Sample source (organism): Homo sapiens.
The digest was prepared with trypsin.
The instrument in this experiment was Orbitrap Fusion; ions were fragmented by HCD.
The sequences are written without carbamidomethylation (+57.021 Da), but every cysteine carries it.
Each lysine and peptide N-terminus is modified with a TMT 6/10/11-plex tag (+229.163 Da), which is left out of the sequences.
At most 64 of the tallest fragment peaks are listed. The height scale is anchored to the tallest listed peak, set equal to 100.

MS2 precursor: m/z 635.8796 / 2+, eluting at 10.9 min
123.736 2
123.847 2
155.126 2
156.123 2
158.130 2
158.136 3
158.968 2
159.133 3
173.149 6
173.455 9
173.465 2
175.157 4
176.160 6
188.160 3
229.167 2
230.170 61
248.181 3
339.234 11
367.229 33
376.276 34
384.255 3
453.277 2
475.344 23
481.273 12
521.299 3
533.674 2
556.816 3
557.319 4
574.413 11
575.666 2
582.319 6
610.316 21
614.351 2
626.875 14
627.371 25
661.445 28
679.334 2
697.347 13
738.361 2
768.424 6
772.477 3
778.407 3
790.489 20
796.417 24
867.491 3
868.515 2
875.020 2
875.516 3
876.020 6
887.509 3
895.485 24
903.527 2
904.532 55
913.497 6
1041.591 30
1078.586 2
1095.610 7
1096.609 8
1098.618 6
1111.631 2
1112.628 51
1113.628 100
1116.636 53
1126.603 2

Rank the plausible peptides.
1. HNESVVK (prob. 0.99)

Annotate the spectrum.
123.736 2 ?
123.847 2 ?
155.126 2 ?
156.123 2 ?
158.130 2 ?
158.136 3 ?
158.968 2 ?
159.133 3 ?
173.149 6 ?
173.455 9 ?
173.465 2 ?
175.157 4 ?
176.160 6 ?
188.160 3 ?
229.167 2 ?
230.170 61 intact tag
248.181 3 ?
339.234 11 a1
367.229 33 b1
376.276 34 y1
384.255 3 ?
453.277 2 a2
475.344 23 y2
481.273 12 b2
521.299 3 ?
533.674 2 ?
556.816 3 ?
557.319 4 ?
574.413 11 y3
575.666 2 ?
582.319 6 a3
610.316 21 b3
614.351 2 ?
626.875 14 precursor-H2O(2+)
627.371 25 precursor-NH3(2+)
661.445 28 y4
679.334 2 b4-H2O
697.347 13 b4
738.361 2 ?
768.424 6 a5
772.477 3 y5-H2O
778.407 3 b5-H2O
790.489 20 y5
796.417 24 b5
867.491 3 a6
868.515 2 ?
875.020 2 ?
875.516 3 ?
876.020 6 ?
887.509 3 y6-NH3
895.485 24 b6
903.527 2 ?
904.532 55 y6
913.497 6 ?
1041.591 30 ?
1078.586 2 ?
1095.610 7 ?
1096.609 8 ?
1098.618 6 ?
1111.631 2 ?
1112.628 51 ?
1113.628 100 ?
1116.636 53 ?
1126.603 2 ?

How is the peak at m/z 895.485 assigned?
The peak at m/z 895.485 belongs to b6, i.e. the first 6 residues (HNESVV), charge 1+.